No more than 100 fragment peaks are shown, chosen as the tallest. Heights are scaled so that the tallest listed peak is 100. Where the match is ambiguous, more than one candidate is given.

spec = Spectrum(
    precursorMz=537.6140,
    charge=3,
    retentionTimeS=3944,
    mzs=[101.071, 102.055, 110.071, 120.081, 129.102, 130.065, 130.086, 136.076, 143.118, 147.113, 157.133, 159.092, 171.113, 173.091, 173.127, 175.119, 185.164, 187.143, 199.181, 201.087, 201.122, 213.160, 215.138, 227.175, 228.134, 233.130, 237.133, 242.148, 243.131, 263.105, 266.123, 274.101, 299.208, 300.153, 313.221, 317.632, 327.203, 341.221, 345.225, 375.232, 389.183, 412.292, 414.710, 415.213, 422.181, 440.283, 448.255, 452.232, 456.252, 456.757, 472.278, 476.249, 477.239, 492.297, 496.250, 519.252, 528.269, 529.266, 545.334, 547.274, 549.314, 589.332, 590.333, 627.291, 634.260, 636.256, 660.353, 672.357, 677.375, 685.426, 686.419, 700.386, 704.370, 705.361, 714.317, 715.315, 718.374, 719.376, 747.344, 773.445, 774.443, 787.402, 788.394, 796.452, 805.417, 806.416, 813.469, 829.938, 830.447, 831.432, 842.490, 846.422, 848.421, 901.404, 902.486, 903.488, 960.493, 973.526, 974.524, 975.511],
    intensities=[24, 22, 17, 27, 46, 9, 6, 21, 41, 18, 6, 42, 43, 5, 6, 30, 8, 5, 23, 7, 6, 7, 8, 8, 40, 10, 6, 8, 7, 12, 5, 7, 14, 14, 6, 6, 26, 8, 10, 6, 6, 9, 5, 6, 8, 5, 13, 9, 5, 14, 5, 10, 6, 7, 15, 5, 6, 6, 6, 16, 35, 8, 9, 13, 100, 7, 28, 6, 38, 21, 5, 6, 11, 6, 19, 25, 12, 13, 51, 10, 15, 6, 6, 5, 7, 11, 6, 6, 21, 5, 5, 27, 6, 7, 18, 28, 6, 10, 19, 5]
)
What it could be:
* LKGGSFNTEQGFGLR, 0.99
Modifications: none
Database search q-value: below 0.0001
Measured neutral mass: 1609.820 Da
Residues the ladder does not order: L1-G3, G4-F6, G13-L14
Fragment annotation: y1+ = 175.119; y3+ = 345.225; y4+ = 492.297; y5+ = 549.314; y6+ = 677.375; y7+ = 806.416; b3+ = 299.208; b6+ = 590.333; b7+ = 704.370; b8+ = 805.417; y6-NH3+ = 660.353; b8-H2O+ = 787.402; b8-NH3+ = 788.394; Imm-Q = 101.071; Imm-E = 102.055; Imm-F = 120.081
Apparently also in the isolation window: VAELIEEAAK/2 at m/z 536.80, with y1+ = 147.113; b2+ = 171.113; b3+ = 300.153; y5+ = 547.274; y7+ = 773.445; y8+ = 902.486; y9+ = 973.526

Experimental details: Digestion of the proteins employed trypsin. MS/MS on Orbitrap Exploris 480, fragmentation by HCD.